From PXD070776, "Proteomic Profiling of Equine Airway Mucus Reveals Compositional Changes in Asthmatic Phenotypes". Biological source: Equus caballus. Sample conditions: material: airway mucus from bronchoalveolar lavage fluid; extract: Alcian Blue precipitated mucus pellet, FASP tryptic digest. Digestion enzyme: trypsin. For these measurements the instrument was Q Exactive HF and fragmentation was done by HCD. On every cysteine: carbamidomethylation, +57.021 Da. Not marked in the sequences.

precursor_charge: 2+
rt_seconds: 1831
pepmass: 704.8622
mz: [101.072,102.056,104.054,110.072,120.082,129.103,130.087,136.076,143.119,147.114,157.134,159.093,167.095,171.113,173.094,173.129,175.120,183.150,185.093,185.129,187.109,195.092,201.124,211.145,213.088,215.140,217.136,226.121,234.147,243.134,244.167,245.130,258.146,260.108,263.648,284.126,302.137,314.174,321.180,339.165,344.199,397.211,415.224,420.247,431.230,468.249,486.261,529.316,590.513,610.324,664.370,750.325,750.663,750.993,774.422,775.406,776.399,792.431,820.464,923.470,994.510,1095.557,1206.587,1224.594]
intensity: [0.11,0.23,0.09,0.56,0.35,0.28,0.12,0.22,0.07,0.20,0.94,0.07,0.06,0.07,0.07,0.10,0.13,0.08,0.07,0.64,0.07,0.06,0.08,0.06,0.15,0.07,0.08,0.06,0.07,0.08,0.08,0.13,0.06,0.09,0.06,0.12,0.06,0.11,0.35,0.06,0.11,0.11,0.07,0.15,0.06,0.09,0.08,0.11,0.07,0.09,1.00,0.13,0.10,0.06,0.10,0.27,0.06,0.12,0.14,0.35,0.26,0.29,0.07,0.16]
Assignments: Imm-Q at 101.07, Imm-E at 102.06, Imm-M at 104.05, Imm-F at 120.08, y1-H2O at 129.10, y1-NH3 at 130.09, y1 at 147.11, a2 at 157.13, int. TA at 173.09, b2 at 185.13, int. VS at 187.11, int. LE-CO at 215.14, int. PF-CO at 217.14, int. QP at 226.12, y2 at 234.15, int. LE at 243.13, int. PF at 245.13, int. MQ at 260.11, int. ETA-H2O at 284.13, int. ETA at 302.14, b3 at 314.17, y3 at 321.18, int. PFV at 344.20, b4-H2O at 397.21, b4 at 415.22, y4 at 420.25, int. PFVS at 431.23, b5-H2O at 468.25, b5 at 486.26, y6 at 664.37, y7-H2O at 774.42, y7-NH3 at 775.41, y7 at 792.43, y8 at 923.47, y9 at 994.51, y10 at 1095.56, y11-H2O at 1206.59, y11 at 1224.59
First choice: ALETAMQPFVSSK
Reliability: 0.99
Modifications: none
Mass error: +2.2 ppm
Matched intensity: 73%
Backbone bonds with an ion: 10 of 12
Protein: Enoyl-[acyl-carrier-protein] reductase, mitochondrial (MECR, A0A3Q2L0Z7)
Position in protein: 280-292
Protein's organism: Equus caballus
Measured neutral mass: 1407.710 Da
Residues the ladder does not order: A1-L2, P8-F9